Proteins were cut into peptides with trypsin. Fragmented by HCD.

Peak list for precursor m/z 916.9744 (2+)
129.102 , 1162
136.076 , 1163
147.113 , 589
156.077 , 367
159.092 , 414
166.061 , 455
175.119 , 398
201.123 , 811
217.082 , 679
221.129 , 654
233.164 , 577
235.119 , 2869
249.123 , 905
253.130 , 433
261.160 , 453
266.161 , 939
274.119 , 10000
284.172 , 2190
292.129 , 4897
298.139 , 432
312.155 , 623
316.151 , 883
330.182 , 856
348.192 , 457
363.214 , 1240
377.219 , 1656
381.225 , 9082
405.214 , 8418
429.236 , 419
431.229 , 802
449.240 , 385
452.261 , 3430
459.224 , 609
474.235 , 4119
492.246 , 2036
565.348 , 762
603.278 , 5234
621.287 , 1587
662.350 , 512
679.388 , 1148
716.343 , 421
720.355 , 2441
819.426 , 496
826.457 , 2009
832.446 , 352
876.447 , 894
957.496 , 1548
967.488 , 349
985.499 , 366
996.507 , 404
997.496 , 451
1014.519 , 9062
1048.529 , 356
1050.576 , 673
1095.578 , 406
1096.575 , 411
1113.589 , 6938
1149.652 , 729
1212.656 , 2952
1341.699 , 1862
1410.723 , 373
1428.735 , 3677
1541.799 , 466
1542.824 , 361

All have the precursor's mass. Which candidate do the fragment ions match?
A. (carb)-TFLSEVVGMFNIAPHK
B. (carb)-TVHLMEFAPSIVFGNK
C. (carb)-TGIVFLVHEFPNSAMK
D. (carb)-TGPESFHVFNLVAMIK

The answer is A.

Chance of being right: 99%
Ions assigned:
129.102: y1-18
147.113: y1
201.123: int LS
217.082: int SE
233.164: int FL-28
235.119: int PH
261.160: int FL
266.161: y2-18
274.119: b2-18
284.172: y2
292.129: b2
298.139: int SEV-18
316.151: int SEV
330.182: int FLS-18
348.192: int FLS
363.214: y3-18
377.219: a3
381.225: y3
405.214: b3
429.236: int LSEV
452.261: y4
474.235: b4-18
492.246: b4
565.348: y5
603.278: b5-18
621.287: b5
679.388: y6
720.355: b6
819.426: b7
826.457: y7
876.447: b8
957.496: y8
997.496: y9-17
1014.519: y9
1113.589: y10
1212.656: y11
1341.699: y12
1410.723: y13-18
1428.735: y13